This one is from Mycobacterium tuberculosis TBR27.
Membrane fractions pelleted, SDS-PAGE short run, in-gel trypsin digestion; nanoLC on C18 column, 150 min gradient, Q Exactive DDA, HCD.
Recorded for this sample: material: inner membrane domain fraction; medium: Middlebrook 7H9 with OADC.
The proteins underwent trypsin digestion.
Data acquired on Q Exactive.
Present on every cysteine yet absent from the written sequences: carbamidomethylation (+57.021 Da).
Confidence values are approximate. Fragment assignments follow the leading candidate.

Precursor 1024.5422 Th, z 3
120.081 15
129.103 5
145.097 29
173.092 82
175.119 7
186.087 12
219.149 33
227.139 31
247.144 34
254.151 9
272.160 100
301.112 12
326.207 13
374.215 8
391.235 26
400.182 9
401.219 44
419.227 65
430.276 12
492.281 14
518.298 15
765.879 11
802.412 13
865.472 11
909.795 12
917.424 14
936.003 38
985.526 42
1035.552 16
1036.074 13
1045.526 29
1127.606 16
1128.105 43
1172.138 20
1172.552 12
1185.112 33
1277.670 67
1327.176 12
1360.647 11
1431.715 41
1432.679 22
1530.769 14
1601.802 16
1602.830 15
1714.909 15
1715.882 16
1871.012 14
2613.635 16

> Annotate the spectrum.
- y1 +R, 175.119
- y4 +VVG, 430.276
- y8, 802.412
- y9 +D, 917.424
- y10 +K, 1045.526
- y13 +DTV, 1360.647
- y14 +A, 1431.715
- y15 +V, 1530.769
- y15 2+, 765.879
- y16 +A, 1601.802
- y17 +L, 1714.909
- y19 +GV, 1871.012
- y19 2+, 936.003
- y20 2+ +V, 985.526
- y23 2+ +GQV, 1127.606
- y24 2+ +D, 1185.112
- y26 2+ +GQ, 1277.670
- y27 2+ +V, 1327.176
- b2 +TA, 173.092
- b3 +V, 272.160
- b4 +F, 419.227
- b5 +V, 518.298
- b3-H2O, 254.151
- b4-H2O, 401.219
- a2, 145.097
- a4, 391.235
- GQ internal, 186.087
- VF-CO internal, 219.149
- VF internal, 247.144
- GQD internal, 301.112
- VGQD internal, 400.182
- imm. F, 120.081
- y23 2+ iso1, 1128.105
- y16 iso1, 1602.830

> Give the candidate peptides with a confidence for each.
TAVFVGQDGQVVGVLAVADTVKDDAADVVGR
Certainty: 99%
Lower-ranked matches: none in contention

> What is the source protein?
Probable copper-exporting P-type ATPase V (ctpV, P9WPS3), residues 571 to 601.

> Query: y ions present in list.
y1, y4, y8, y9, y10, y13, y14, y15, y16, y17, y19, y20, y23, y24, y26 and y27.

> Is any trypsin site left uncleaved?
Yes: after K22 (1 in all).